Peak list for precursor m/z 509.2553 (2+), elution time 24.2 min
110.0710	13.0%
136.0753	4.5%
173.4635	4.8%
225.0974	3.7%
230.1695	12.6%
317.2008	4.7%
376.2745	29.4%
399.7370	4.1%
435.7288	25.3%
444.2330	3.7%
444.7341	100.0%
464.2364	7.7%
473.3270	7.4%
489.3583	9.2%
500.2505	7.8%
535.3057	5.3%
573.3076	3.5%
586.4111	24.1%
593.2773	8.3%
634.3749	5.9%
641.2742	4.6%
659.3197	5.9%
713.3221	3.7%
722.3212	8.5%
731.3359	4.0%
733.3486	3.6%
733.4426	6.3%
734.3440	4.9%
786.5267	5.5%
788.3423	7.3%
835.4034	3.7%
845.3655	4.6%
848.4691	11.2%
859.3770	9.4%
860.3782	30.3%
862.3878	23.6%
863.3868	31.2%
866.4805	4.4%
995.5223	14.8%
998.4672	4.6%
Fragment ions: [(641.2742, "y6"), (535.3057, "b3 +(tmt)-FAS"), (634.3749, "b4 +V"), (733.4426, "b5 +V"), (848.4691, "b6 +D"), (500.2505, "p-H2O++"), (230.1695, "tag ion")]
Sequences that fit:
- (tmt)-FASVVDE with a sodium ion in place of a proton (+21.982 Da) (unlocalised)	low, 40%
Measured neutral mass: 1016.496 Da

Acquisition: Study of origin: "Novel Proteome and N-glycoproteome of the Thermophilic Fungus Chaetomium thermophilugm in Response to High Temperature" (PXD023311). Species: Thermochaetoides thermophila. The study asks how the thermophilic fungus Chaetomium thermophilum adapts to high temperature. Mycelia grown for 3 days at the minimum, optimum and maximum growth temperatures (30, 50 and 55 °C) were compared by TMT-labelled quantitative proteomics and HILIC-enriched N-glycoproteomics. Experimental condition: strain: CGMCC 3.17990; material: mycelium; medium: CCM medium; time: 3 days growth; temperature: 30, 50 and 55 °C mixed in one TMT set; fraction: 3. Protein cleavage by trypsin. Instrument used: Q Exactive Plus. Fragmentation used: HCD.